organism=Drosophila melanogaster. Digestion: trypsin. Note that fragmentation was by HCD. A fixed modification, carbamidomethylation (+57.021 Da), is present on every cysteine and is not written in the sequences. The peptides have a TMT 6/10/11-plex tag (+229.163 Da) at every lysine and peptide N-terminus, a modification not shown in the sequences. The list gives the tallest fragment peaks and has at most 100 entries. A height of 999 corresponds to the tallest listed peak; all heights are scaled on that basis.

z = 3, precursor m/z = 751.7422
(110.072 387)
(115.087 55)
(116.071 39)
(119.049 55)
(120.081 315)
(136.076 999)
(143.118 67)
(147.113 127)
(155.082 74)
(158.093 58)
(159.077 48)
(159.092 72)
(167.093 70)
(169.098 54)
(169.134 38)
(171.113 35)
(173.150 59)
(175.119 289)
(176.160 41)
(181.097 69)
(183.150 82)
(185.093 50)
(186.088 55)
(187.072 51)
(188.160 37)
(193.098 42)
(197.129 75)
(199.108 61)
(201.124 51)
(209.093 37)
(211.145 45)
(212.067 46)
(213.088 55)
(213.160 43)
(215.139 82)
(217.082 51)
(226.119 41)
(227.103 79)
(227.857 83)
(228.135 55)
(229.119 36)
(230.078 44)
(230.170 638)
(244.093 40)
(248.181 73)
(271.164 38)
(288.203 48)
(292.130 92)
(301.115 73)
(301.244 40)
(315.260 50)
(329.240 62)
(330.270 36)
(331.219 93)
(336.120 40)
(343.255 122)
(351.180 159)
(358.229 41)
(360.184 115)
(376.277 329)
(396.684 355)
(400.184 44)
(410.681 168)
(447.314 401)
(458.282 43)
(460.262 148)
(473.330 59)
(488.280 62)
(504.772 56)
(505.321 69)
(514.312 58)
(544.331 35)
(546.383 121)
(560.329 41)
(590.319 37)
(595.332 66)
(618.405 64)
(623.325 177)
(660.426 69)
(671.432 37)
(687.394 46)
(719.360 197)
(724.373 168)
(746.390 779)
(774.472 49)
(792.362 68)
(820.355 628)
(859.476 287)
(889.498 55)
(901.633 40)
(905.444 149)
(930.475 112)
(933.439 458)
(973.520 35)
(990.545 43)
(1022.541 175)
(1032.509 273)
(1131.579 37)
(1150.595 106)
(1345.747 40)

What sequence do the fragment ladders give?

A neutral mass of 2252.205 Da follows from the precursor at m/z 751.7422 with charge 3+.

y ladder (C-terminus first), start = water + proton (19.018):
y1 376.277: +357.259 = K(+229.16)
y2 447.314: +71.037 = A
y3 546.383: +99.069 = V
y4 660.426: +114.043 = N
y5 774.472: +114.046 = N
y6 889.498: +115.026 = D
y7 990.545: +101.047 = T
Gap between the last y ion and the whole peptide (MH+): 1262.67 = a gap, left open

Beginning at a proton (1.007), read the b ions from the N-terminus:
b1 343.255: +342.248 = L/I with the terminal +229.16
b3 544.331: +201.076 = a gap (could be N + S, in either order)
b5 746.390: +202.059 = a gap (could be A + M, or D + S, in either order)
b6 859.476: +113.086 = L/I
b7 1022.541: +163.065 = Y
b8 1150.595: +128.054 = Q

Joining the ladders at b 1150.595 and y 990.545: 113.08 = L/I

Result: L[201.076 Da][202.059 Da]LYQLTDNNVAK, incomplete where a mass is shown. Each L may be isoleucine.

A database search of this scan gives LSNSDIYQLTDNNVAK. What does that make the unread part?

Gap 201.076 -> SN (201.075)
Gap 202.059 -> SD (202.059)
Its calculated mass is 2252.205 Da, and the precursor gives 2252.205.

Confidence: 0.99
Marked peaks:
136.076  imm. Y
230.170  intact tag
315.260  a1
343.255  b1
376.277  y1
447.314  y2
544.331  b3
546.383  y3
660.426  y4
746.390  b5
774.472  y5
859.476  b6
889.498  y6
973.520  y7-NH3
990.545  y7
1022.541  b7
1150.595  b8